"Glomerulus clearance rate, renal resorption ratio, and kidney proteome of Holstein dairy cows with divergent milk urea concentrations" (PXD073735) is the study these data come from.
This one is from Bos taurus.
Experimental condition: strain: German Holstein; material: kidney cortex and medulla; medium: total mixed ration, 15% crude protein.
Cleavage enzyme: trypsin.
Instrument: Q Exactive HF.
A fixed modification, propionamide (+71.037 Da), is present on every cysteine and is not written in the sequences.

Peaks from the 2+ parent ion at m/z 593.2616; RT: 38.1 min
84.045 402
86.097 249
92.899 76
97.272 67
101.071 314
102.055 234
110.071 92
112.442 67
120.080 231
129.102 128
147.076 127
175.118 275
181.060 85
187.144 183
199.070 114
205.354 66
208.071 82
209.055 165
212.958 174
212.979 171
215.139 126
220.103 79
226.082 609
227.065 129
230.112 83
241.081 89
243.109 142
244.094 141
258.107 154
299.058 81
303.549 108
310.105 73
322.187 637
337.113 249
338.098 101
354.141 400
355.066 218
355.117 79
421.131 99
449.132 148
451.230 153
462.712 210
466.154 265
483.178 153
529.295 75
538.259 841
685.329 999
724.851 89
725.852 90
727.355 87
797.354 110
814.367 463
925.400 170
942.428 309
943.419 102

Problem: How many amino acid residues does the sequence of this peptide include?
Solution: 9 residues.

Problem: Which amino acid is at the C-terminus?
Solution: Arginine, symbol R.

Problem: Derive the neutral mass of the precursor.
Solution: It comes to 1184.509 Da, via (m/z − 1.00728) × 2.

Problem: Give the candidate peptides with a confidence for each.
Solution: ENQEFSEFR (almost certain, 99%)

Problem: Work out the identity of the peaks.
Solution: 685.329 y5, 538.259 y4, 322.187 y2, 226.082 b2-H2O, 814.367 y6, 84.045 E-H2O immonium, 354.141 b3-H2O, 101.071 Q immonium, 942.428 y7, 175.118 y1, 102.055 a1, 120.080 F immonium, 462.712 y7-H2O²⁺, 925.400 y7-NH3, 258.107 int. QE, 451.230 y3, 483.178 b4-H2O, 243.109 int. NQ, 244.094 b2, 227.065 b2-NH3, 797.354 y6-NH3, 230.112 int. QE-CO

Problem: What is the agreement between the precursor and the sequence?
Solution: The computed m/z is 593.2622; the error is therefore -1.0 ppm.